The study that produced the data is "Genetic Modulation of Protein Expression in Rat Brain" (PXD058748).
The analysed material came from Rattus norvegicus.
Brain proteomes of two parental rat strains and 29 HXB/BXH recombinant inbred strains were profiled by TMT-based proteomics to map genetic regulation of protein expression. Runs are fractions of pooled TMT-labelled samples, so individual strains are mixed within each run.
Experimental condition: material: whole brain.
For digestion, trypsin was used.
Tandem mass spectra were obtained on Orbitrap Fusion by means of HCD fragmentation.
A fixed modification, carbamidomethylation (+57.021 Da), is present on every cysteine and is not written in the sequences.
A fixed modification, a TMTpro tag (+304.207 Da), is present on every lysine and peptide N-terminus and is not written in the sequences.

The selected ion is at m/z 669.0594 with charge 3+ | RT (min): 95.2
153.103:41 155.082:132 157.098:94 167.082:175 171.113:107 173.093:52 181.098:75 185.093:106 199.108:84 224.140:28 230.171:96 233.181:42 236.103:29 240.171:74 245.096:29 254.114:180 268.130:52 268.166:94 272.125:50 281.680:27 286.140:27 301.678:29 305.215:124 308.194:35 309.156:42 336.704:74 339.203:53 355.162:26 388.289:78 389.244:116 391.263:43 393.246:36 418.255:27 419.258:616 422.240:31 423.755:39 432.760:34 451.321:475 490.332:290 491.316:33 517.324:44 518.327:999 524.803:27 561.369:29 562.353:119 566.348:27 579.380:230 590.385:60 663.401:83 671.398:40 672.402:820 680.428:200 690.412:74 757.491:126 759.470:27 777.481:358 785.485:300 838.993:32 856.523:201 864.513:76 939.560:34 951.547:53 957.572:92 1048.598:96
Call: NVPGLATPSSPTQK
P(correct): 99%
Mods: only the fixed ones | Chemical formula: C76[13C]14H151N19[15N]4O27 | Calculated monoisotopic mass: 2004.1501 Da | Explained intensity: 87% | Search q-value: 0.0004 | Neutral mass: 2004.156 Da | Stretches of unproven order: P3-G4
Fragment ions: y1 at 451.321 | y2 at 579.380 | y3 at 680.428 | y4 at 777.481 | y4++ at 389.244 | y5 at 864.513 | y5++ at 432.760 | y6 at 951.547 | y7 at 1048.598 | y7++ at 524.803 | b1 at 419.258 | b2 at 518.327 | b4 at 672.402 | b5 at 785.485 | b6 at 856.523 | b7 at 957.572 | y2-H2O at 561.369 | y2-NH3 at 562.353 | y2-NH3++ at 281.680 | y3-NH3 at 663.401 | y4-H2O at 759.470 | y5-H2O++ at 423.755 | b7-H2O at 939.560 | a1 at 391.263 | a2 at 490.332 | a5 at 757.491 | int(PG) at 155.082 | int(PS-CO) at 157.098 | int(PS-H2O) at 167.082 | int(GL) at 171.113 | int(AT) at 173.093 | int(TP-H2O) at 181.098 | int(PS) at 185.093 | int(TP) at 199.108 | int(PSS-H2O) at 254.114 | int(TPS-H2O) at 268.130 | int(PGL) at 268.166 | int(PSS) at 272.125 | int(TPS) at 286.140 | int(PGLA) at 339.203 | cleaved tag at 305.215